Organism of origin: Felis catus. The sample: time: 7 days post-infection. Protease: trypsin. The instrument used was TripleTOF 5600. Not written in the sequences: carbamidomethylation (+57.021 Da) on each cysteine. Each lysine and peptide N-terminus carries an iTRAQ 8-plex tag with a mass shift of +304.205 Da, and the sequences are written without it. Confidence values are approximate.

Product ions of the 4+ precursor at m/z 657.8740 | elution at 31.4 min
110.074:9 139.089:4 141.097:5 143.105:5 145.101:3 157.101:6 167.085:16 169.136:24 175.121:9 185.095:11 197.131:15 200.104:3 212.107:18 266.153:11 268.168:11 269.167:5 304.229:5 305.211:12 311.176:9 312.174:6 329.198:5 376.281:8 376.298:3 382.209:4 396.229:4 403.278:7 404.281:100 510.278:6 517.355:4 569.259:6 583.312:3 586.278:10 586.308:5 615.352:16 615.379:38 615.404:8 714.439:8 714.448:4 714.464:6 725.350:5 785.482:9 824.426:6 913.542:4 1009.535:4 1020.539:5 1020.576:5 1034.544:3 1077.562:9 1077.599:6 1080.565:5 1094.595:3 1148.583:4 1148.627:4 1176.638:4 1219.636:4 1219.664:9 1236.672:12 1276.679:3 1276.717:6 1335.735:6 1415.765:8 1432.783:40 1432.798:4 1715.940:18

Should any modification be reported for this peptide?
Modifications to report: none.

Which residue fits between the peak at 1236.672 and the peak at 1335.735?
The distance between the peaks is 99.063, which fits the residue mass of valine (V), 99.068.

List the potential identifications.
VPNVAQPSVPVAAGPVVRPCPGR 99%

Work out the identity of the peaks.
175.121: y1 | 197.131: internal VP | 200.104: internal AQ | 268.168: internal PVA | 305.211: cleaved tag | 329.198: y3 | 376.281: a1 | 382.209: internal PNVA | 404.281: b1 | 569.259: y5-NH3 | 583.312: y11^2 | 586.278: y5 | 615.379: b3 | 714.448: b4 | 725.350: y6-NH3 | 785.482: b5 | 824.426: y7-NH3 | 913.542: b6 | 1020.539: y9-NH3 | 1077.562: y10-NH3 | 1094.595: y10 | 1148.583: y11-NH3 | 1219.636: y12-NH3 | 1236.672: y12 | 1276.717: b10-NH3 | 1335.735: y13 | 1415.765: y14-NH3 | 1432.783: y14 | 1715.940: y17

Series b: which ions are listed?
b1, b3, b4, b5 and b6.

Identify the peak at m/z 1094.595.
Ion: y10. m/z: 1094.595. Corresponds to the last 10 residues (GPVVRPCPGR), charge 1+.

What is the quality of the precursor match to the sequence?
Using the theoretical m/z of 657.8732, one obtains an error of +1.2 ppm.